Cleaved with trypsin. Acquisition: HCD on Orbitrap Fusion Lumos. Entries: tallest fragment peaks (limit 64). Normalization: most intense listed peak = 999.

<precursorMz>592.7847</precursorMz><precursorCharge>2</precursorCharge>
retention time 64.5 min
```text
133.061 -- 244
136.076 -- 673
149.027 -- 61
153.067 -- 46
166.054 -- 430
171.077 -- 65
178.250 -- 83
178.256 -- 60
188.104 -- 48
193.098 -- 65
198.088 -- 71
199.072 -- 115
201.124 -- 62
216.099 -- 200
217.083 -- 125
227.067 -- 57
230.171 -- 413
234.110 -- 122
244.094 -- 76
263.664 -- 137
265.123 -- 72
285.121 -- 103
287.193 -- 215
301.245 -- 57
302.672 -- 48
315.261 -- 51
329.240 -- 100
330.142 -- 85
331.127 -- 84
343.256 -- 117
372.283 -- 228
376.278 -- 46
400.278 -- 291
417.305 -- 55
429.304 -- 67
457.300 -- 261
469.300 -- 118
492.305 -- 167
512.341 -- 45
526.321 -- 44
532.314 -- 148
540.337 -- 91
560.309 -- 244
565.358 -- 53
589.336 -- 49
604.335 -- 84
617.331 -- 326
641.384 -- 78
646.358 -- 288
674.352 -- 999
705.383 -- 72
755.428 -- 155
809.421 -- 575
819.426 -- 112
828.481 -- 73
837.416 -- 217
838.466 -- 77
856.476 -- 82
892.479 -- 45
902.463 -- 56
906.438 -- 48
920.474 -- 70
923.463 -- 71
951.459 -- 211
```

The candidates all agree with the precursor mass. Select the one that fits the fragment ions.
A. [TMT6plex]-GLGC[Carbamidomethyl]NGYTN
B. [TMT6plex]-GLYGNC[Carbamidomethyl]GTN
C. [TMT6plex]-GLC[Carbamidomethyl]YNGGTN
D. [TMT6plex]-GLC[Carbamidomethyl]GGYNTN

D. The b and y ions that match come to 7 for A, 5 for B, 7 for C and 9 for D.

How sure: near certain
Fragment annotation:
* 133.061 = y1
* 234.110 = y2
* 287.193 = b1
* 400.278 = b2
* 560.309 = b3
* 617.331 = b4
* 674.352 = b5
* 837.416 = b6
* 951.459 = b7
* 216.099 = y2-H2O
* 217.083 = y2-NH3
* 330.142 = y3-H2O
* 331.127 = y3-NH3
* 372.283 = a2
* 532.314 = a3
* 589.336 = a4
* 646.358 = a5
* 809.421 = a6
* 923.463 = a7
* 136.076 = immonium Y
* 230.171 = tag ion